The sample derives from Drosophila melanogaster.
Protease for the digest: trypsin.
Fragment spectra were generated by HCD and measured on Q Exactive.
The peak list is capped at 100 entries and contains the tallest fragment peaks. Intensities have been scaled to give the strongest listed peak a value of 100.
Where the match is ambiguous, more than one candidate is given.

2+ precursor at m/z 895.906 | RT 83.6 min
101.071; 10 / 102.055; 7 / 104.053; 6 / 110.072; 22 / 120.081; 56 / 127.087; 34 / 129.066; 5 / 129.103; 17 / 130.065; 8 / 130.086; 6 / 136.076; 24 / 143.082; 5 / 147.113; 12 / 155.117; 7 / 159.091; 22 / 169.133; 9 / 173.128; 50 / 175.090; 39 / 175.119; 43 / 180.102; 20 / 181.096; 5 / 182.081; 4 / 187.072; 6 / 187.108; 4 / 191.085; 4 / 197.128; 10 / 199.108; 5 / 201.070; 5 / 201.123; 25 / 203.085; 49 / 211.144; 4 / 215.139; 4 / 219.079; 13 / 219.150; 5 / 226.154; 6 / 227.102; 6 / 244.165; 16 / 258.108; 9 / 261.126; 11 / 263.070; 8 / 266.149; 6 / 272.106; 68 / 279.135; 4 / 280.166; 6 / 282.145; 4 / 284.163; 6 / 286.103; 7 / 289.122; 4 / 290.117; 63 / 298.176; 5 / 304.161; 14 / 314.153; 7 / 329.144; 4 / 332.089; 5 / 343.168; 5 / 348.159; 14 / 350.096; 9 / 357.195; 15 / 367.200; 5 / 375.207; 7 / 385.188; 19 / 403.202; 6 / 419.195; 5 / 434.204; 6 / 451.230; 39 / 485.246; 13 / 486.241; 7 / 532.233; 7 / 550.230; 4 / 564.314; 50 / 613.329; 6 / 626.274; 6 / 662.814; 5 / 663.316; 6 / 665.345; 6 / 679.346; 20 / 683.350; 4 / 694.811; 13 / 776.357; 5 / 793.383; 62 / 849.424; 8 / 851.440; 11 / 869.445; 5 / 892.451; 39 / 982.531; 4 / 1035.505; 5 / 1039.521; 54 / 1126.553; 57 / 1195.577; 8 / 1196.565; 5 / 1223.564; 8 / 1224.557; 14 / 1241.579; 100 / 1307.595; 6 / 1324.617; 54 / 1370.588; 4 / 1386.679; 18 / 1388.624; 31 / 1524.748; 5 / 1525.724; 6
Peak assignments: y_1 175.119, y_2 304.161, y_3 451.230, y_4 564.314, y_5 679.346, y_6 793.383, y_7 892.451, y_8 1039.521, y_9 1126.553, y_10 1241.579, y_11 1388.624, y_11^2 694.811, b_2 203.085, b_3 290.117, b_4 403.202, b_5 550.230, y_3-NH3 434.204, y_6-NH3 776.357, y_10-H2O 1223.564, y_10-NH3 1224.557, y_11-CH4SO 1324.617, y_11-CH4SO^2 662.814, b_3-H2O 272.106, b_4-H2O 385.188, b_5-CH4SO 486.241, a_2 175.090, a_4 375.207, int. SI-CO 173.128, int. MS-CO 191.085, int. MS-H2O 201.070, int. SI 201.123, int. MS 219.079, int. IM[Oxidation] 261.126, int. M[Oxidation]N[Deamidated] 263.070, int. VND 329.144, int. SIM[Oxidation] 348.159, imm(E) 102.055, imm(M) 104.053, imm(F) 120.081, y_11-CH4SO^2 13C 663.316
Sequences that fit:
1. AMSIM[Oxidation]N[Deamidated]SFVNDIFER (99%)
Mods: oxidation on M5 and deamidation on N6 | Cleavages seen: 13 of 14 | Organism: Drosophila melanogaster | Precursor neutral mass: 1789.797 Da | Order taken from the database: A1-M2